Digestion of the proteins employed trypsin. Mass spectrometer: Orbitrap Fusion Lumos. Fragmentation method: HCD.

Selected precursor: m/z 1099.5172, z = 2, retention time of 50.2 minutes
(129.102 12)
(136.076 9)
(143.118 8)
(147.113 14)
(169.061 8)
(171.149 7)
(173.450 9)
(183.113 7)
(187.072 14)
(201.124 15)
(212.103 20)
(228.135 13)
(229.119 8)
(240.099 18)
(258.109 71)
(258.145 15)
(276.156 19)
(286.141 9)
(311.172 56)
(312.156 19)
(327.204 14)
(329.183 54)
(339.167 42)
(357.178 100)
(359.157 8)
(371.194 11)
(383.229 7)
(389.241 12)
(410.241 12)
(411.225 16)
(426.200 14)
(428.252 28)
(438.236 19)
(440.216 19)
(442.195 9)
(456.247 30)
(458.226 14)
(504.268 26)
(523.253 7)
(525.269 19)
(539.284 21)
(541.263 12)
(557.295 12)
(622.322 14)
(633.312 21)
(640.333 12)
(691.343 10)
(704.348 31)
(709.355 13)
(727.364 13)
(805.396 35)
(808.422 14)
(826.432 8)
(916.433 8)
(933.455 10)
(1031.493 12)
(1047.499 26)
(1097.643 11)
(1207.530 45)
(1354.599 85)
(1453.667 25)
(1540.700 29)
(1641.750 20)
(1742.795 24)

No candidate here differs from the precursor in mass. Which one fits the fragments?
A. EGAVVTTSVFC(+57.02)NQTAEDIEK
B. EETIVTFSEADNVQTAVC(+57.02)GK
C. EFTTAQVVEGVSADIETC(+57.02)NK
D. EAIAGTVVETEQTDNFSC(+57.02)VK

Which one? A, EGAVVTTSVFC(+57.02)NQTAEDIEK. Matched b and y ions per candidate: 20 for A, 1 for B, 1 for C and 1 for D.

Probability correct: 99%
Peak annotations: 147.113: y1; 276.156: y2; 389.241: y3; 504.268: y4; 633.312: y5; 704.348: y6; 805.396: y7; 933.455: y8; 1047.499: y9; 1207.530: y10; 1354.599: y11; 1453.667: y12; 1540.700: y13; 1641.750: y14; 1742.795: y15; 187.072: b2; 258.109: b3; 357.178: b4; 456.247: b5; 557.295: b6; 129.102: y1-H2O; 258.145: y2-H2O; 916.433: y8-NH3; 169.061: b2-H2O; 240.099: b3-H2O; 339.167: b4-H2O; 438.236: b5-H2O; 539.284: b6-H2O; 640.333: b7-H2O; 727.364: b8-H2O; 826.432: b9-H2O; 329.183: a4; 428.252: a5; 183.113: int VT-H2O; 201.124: int VT; 228.135: int GAV; 229.119: int DI; 327.204: int GAVV